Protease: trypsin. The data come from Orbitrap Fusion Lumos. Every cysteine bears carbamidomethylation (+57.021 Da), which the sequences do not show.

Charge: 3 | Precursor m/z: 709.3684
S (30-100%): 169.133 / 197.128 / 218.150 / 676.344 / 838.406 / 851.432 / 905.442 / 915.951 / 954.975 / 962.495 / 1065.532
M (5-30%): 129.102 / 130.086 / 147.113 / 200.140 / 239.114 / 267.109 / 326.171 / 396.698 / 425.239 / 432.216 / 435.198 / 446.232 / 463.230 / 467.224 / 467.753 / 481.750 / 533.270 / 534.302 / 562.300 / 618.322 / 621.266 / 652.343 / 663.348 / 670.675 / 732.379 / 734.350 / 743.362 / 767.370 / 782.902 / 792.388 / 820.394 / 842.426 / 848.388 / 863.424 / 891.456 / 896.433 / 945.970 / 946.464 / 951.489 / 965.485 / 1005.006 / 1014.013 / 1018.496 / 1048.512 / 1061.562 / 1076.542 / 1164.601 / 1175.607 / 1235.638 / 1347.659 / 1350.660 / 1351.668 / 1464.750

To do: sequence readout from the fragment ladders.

The precursor's neutral mass is 2125.083 Da, given m/z 709.3684 and charge 3+.

Take water plus a proton (19.018) as the start and read the y series from the C-terminus:
y1 147.113: +128.095 = K
y2 218.150: +71.037 = A
y? 652.343: +434.193 = unidentified residues
y? 767.370: +115.027 = D
y? 838.406: +71.036 = A
y? 951.489: +113.083 = L/I
y? 1065.532: +114.043 = N
y? 1164.601: +99.069 = V
y? 1235.638: +71.037 = A
y? 1350.660: +115.022 = D
What remains between the final y ion and the whole peptide (MH+)? 775.43 = unidentified residues

b series, N-terminal end first, starting from the mass of a proton (1.007):
b2 197.128: +196.121 = tentatively P + V, order unknown
b4 425.239: +228.111 = tentatively D + L/I, or E + V, or M + P, order unknown
b5 562.300: +137.061 = H
b6 663.348: +101.048 = T
b8 891.456: +228.108 = tentatively D + L/I, or E + V, or M + P, order unknown
b9 962.495: +71.039 = A
b10 1061.562: +99.067 = V
b11 1175.607: +114.045 = N

From b 663.348, y 1350.660 and the neutral mass: 113.09 = L/I

Partial sequence: [196.121 Da][228.111 Da]HTLDAVNLAD[434.193 Da]AK. Leu and Ile weigh the same, so both are written L.

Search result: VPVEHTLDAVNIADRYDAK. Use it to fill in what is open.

196.121: VP, 196.121 by calculation
228.111: VE, 228.111 by calculation
434.193: RYD, 434.191 by calculation
Its calculated mass is 2125.080 Da, and the precursor gives 2125.083.

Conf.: high
Ion assignments: 129.102 [y1-H2O+]; 130.086 [y1-NH3+]; 147.113 [y1+]; 169.133 [a2+]; 197.128 [b2+]; 200.140 [y2-H2O+]; 218.150 [y2+]; 239.114 [internal-HT]; 267.109 [internal-EH]; 326.171 [internal-PVE]; 425.239 [b4+]; 435.198 [internal-DRY]; 446.232 [b8++]; 463.230 [internal-PVEH]; 467.224 [internal-VEHT]; 481.750 [b9++]; 533.270 [y9++]; 534.302 [a5+]; 562.300 [b5+]; 618.322 [y11++]; 652.343 [y5+]; 663.348 [b6+]; 676.344 [y18+++]; 732.379 [y13++]; 767.370 [y6+]; 782.902 [y14++]; 820.394 [y7-H2O+]; 838.406 [y7+]; 842.426 [y15-H2O++]; 851.432 [y15++]; 891.456 [b8+]; 915.951 [y16++]; 945.970 [b17-H2O++]; 946.464 [b17-NH3++]; 951.489 [y8+]; 954.975 [b17++]; 962.495 [b9+]; 965.485 [y17++]; 1005.006 [y18-H2O++]; 1014.013 [y18++]; 1048.512 [y9-NH3+]; 1061.562 [b10+]; 1065.532 [y9+]; 1164.601 [y10+]; 1175.607 [b11+]; 1235.638 [y11+]; 1350.660 [y12+]; 1351.668 [y12+ iso1]